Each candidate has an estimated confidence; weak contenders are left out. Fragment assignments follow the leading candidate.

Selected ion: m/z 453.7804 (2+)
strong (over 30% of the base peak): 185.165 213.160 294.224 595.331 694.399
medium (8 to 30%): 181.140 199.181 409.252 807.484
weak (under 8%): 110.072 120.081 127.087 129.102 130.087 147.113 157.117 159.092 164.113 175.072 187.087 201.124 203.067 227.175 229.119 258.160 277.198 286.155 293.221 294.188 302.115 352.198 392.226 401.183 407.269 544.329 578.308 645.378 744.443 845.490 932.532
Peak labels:
immonium W 159.092
y1-NH3+ 164.113
y1+ 181.140
a2+ 185.165
int(DL-CO) 201.124
b2+ 213.160
int(DL) 229.119
int(VW-CO) 258.160
y2-NH3+ 277.198
int(VW) 286.155
y2+ 294.224
int(WD) 302.115
y3-NH3+ 392.226
int(VWD) 401.183
y3+ 409.252
y4-NH3+ 578.308
y4+ 595.331
y5+ 694.399
y6+ 807.484
Putative peptide: VLVWDLR(+6.02) [0.99]
Modifications: a heavy SILAC label on R7 | Monoisotopic mass: 905.5430 Da | Error: +3.6 ppm | Backbone bonds with an ion: 6 of 6 | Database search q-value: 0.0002 | Measured neutral mass: 905.546 Da | Order not fixed by the main ion series: none

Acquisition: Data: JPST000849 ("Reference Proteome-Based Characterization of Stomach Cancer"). Derived from Homo sapiens. Conditions of this sample: strain: SNU-16; material: cells; health: stomach cancer; fraction: fraction 6. Proteins were cut into peptides with trypsin. Run on Q Exactive, fragmented with HCD.